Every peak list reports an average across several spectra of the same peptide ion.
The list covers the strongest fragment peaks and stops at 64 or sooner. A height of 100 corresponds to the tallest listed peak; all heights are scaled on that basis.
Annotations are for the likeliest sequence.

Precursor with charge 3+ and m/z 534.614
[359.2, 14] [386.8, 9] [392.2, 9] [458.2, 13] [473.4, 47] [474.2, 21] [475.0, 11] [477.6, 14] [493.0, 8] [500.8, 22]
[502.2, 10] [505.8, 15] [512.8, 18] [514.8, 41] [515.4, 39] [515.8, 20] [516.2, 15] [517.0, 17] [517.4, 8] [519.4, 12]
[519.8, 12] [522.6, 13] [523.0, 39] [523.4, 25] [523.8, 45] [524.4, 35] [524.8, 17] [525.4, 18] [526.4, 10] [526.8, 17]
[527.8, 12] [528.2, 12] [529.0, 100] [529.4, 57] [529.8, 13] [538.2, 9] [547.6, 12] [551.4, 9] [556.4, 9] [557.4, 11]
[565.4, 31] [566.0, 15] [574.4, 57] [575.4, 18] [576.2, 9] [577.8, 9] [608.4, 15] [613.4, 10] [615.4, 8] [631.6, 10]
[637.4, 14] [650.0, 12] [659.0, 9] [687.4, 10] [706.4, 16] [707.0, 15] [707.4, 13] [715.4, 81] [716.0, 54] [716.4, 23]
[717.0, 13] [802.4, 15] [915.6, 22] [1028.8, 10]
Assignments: 473.4 y(4) | 514.8 b(9)++ | 524.4 b(5) | 529.0 precursor-H2O+++ | 556.4 y(5)-H2O or b(10)-H2O++ | 557.4 y(5)-NH3 | 565.4 b(10)++ | 574.4 y(5) | 575.4 y(5) 13C | 608.4 y(10)++ | 659.0 y(11)++ | 687.4 b(6) or y(6) | 715.4 y(12)++ | 915.6 y(8) or b(8)
Peptide call: TALTHYLDITNSPR (confidence 0.98)
PTMs: none
Elemental formula: C70H112N20O23
Theoretical neutral mass: 1600.8209 Da
Explained intensity: 36%
Bonds covered: 6 of 13

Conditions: Material from Danio rerio was analysed. Tandem mass spectra were obtained by CID. Low-resolution MS/MS; allow 0.5 m/z on fragment masses.